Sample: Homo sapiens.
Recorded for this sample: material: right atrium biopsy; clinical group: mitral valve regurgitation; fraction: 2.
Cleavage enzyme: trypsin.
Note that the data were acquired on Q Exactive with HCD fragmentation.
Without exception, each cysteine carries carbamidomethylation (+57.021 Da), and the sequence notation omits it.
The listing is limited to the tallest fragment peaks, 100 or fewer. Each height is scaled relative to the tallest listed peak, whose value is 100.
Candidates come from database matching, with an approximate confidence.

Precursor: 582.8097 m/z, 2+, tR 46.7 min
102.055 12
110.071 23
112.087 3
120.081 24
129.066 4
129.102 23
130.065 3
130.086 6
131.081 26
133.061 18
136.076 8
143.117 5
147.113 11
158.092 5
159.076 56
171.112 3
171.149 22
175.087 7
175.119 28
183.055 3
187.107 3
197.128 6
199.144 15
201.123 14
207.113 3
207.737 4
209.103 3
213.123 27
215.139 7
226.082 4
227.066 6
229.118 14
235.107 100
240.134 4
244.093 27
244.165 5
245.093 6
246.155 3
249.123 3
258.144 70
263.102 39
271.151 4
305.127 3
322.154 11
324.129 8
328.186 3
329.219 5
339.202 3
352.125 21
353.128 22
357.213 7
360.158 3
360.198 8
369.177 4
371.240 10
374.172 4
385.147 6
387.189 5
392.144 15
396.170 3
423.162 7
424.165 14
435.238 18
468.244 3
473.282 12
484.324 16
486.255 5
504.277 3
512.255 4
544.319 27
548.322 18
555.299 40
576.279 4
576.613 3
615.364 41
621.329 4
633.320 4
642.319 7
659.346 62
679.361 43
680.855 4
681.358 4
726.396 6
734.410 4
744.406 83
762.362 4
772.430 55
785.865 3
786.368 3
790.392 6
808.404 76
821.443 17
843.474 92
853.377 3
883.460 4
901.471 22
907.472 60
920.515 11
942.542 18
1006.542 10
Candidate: SAVVEMLIM[Oxidation]R (0.99)
Mods: oxidation on M9; Formula: C49H89N13O15S2; Monoisotopic mass: 1163.6043 Da; Precursor error: +0.5 ppm; Explained intensity: 46%; Cleavages seen: 8 of 9; Protein match: Scaffold protein ILK (ILK, Q13418); Protein positions: 47-56; Stretches of unproven order: S1-A2
Fragment annotation: imm E 102.055 | imm R-NH3 112.087 | a2+ 131.081 | y1-NH3+ 158.092 | b2+ 159.076 | y1+ 175.119 | b3-H2O+ 240.134 | b3+ 258.144 | y2-NH3+ 305.127 | y2+ 322.154 | int(VVE) 328.186 | a4+ 329.219 | b4-H2O+ 339.202 | b4+ 357.213 | int(VEM) 360.158 | y3-CH4SO+ 371.240 | int(EML) 374.172 | y3+ 435.238 | b5-H2O+ 468.244 | y4-CH4SO+ 484.324 | b5+ 486.255 | y4+ 548.322 | y5-CH4SO+ 615.364 | y5+ 679.361 | y6-CH4SO+ 744.406 | y6-H2O+ 790.392 | y6+ 808.404 | y7-CH4SO+ 843.474 | y7+ 907.472 | y8-CH4SO+ 942.542 | y8+ 1006.542